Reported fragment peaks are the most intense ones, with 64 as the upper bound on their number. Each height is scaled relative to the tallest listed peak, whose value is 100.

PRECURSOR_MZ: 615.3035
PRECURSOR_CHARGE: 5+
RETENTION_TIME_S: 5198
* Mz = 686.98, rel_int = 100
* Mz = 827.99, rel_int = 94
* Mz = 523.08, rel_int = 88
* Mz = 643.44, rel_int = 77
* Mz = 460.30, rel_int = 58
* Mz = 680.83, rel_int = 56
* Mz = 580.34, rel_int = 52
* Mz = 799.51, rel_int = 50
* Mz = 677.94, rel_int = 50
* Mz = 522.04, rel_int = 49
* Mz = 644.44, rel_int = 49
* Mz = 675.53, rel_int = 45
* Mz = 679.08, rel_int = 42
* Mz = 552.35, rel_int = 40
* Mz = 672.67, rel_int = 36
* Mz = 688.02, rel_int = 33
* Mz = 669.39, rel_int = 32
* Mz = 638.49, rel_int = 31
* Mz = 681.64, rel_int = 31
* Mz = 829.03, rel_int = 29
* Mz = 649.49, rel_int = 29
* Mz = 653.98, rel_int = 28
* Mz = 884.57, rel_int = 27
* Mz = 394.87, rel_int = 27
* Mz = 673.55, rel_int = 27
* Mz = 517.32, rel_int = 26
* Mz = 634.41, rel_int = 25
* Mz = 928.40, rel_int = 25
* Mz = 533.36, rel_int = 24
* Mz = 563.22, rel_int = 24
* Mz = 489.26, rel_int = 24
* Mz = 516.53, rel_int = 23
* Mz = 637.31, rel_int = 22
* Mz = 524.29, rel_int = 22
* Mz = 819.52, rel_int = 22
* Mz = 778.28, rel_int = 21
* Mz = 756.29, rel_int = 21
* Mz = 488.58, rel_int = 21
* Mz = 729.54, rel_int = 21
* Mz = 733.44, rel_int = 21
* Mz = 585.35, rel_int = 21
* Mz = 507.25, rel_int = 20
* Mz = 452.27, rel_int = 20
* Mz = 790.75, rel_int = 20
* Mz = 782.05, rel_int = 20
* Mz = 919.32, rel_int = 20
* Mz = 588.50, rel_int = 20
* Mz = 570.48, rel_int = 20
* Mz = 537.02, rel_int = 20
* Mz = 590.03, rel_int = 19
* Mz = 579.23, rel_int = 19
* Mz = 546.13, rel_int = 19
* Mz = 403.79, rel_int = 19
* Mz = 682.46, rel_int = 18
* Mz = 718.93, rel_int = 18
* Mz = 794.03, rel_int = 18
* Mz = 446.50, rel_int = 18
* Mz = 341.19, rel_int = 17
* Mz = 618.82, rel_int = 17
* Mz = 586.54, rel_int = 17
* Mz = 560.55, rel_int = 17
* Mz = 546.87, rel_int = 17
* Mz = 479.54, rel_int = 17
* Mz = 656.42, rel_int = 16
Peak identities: y15++ (827.99), b4 (523.08), b8++ (460.30), y14++ (799.51), y12++ (677.94), y15+++ (552.35), y16++ (884.57), y5 (637.31), b7++ (403.79)
Proposed peptide: DRNHPSVIIWSLGNESGH[Carbamidomethyl]GANHDALYR
Est. probability: 30%
Other contenders: DRNHPSVIIWSLGNESGHGANH[Carbamidomethyl]DALYR (30%); DRNHPSVIIWSLGNESGHGANHD[Carbamidomethyl]ALYR (5%); none of these (35%)

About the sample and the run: Material from Homo sapiens was analysed. Conditions of this sample: strain: RPE-1; material: cell lysate; extract: GFP nanotrap immunoprecipitation; silac channels: GFP (light), GFP-SNX3 (medium), GFP-SNX12 (heavy). Protein cleavage by trypsin. Which instrument and fragmentation? LTQ Orbitrap Velos and CID. Low-resolution MS/MS; allow 0.5 m/z on fragment masses.